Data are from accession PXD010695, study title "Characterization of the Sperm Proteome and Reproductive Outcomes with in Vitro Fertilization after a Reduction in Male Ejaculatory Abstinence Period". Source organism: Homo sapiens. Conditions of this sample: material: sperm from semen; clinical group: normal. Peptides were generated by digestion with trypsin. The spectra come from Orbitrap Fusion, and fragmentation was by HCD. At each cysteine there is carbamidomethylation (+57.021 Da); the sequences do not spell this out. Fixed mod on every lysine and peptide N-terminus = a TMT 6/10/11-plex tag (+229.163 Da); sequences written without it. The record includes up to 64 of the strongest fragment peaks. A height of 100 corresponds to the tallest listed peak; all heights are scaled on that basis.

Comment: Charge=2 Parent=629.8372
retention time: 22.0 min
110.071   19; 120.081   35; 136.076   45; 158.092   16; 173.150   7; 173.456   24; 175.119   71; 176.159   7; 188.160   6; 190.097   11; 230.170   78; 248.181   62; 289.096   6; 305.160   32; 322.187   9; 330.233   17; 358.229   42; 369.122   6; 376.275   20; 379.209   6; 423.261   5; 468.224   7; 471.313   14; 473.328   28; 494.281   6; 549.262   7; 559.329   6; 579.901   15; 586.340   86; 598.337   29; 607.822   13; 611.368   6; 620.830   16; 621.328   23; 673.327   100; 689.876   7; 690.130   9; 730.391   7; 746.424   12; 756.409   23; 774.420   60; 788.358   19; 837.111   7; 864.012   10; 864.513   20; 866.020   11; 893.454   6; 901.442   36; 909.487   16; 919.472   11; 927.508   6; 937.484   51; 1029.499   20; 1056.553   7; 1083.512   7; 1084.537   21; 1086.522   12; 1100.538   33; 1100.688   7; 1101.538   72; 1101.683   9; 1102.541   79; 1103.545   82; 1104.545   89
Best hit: QLDSTYFR
Probability: 99%
Chemical formula: C54[13C]4H88N13[15N]O17; Error: +3.3 ppm; Cleavages seen: 6 of 7; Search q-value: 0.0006; Protein match: Regulator of G-protein signaling 22 (RGS22, Q8NE09); Residues: 796-803; Measured neutral mass: 1257.660 Da; Residues the ladder does not order: S4-T5
Labelled peaks: 120.081 [F immonium] | 136.076 [Y immonium] | 158.092 [y1-NH3] | 175.119 [y1] | 230.170 [intact tag] | 305.160 [y2-NH3] | 322.187 [y2] | 330.233 [a1] | 358.229 [b1] | 468.224 [y3-NH3] | 471.313 [b2] | 586.340 [b3] | 620.830 [precursor-H2O 2+] | 621.328 [precursor-NH3 2+] | 673.327 [y5] | 746.424 [a5] | 756.409 [b5-H2O] | 774.420 [b5] | 788.358 [y6] | 901.442 [y7] | 909.487 [a6] | 919.472 [b6-H2O] | 937.484 [b6]